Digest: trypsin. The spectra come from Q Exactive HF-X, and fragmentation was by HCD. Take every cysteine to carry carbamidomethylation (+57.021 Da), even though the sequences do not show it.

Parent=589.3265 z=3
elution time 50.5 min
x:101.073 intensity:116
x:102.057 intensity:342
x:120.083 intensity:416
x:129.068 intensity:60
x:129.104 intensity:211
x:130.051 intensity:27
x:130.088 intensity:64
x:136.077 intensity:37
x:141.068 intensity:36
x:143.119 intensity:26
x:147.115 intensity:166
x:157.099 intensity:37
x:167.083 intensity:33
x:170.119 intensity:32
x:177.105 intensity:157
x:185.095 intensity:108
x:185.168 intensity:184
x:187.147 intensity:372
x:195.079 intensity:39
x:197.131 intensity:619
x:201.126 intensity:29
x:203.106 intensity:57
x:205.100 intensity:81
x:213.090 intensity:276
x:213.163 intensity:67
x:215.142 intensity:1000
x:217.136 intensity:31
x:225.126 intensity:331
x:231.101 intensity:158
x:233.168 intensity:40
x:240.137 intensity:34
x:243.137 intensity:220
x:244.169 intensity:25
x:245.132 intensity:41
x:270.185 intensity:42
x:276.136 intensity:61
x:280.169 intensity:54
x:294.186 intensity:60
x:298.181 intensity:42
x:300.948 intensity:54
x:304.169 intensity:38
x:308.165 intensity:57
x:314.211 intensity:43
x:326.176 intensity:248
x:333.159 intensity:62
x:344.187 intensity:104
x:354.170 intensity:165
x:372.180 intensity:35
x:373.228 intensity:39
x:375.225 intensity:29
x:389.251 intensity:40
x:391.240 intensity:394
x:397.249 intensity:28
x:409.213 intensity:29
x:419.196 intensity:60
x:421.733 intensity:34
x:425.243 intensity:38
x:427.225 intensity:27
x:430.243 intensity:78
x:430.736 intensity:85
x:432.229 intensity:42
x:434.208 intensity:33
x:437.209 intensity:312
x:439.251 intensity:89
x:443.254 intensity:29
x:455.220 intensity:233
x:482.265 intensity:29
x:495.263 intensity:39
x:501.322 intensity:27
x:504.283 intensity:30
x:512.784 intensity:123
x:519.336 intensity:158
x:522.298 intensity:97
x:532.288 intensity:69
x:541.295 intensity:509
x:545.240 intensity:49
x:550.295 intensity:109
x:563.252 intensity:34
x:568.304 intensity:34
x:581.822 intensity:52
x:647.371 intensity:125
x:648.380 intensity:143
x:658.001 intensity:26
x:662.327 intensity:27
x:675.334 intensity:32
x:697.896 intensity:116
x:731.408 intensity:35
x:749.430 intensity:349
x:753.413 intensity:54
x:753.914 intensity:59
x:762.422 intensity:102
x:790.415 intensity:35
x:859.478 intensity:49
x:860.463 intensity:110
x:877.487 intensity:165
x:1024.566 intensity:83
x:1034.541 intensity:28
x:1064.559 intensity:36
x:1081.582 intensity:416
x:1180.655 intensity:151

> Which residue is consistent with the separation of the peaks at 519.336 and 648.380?
The residue mass of glutamate (E) is 129.043, which matches the gap of 129.044.

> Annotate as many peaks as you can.
a2 215.142, y9 2+ 541.295, imm. F 120.083, y9 1081.582, y3 391.240, y6 749.430, a1 102.057, b2-H2O 225.126, ET-H2O internal 213.090, b4-H2O 455.220, b2 243.137, y1-H2O 129.104, IV-CO internal 185.168, y1 147.115, b3-H2O 354.170, y7 877.487, ET internal 231.101, y4 519.336, GF-CO internal 177.105, y10 1180.655, y5 648.380, y11 2+ 647.371, y8 2+ 512.784, y12 2+ 697.896, imm. Q 101.073, y7-NH3 860.463, a3 344.187, y13 2+ 762.422, y7 2+ 439.251, y7-NH3 2+ 430.736, y8 1024.566, GF internal 205.100, y7-H2O 2+ 430.243, y9-H2O 2+ 532.288, IV internal 213.163, y1-NH3 130.088, GFQ internal 333.159, FQ internal 276.136, y2 294.186, y13-NH3 2+ 753.914, ET-CO internal 203.106, y13-H2O 2+ 753.413, y10-H2O 2+ 581.822, y7-H2O 859.478, TIV internal 314.211, IVG internal 270.185, VGFQ internal 432.229, PF internal 245.132, y3-H2O 373.228, VGF internal 304.169, VG internal 157.099, y9-NH3 1064.559, b3 372.180, b5-H2O 568.304, GFQT internal 434.208, PF-CO internal 217.136, ETIV internal 443.254

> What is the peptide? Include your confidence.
{"ELETIVGFQTEKPFK": 0.99}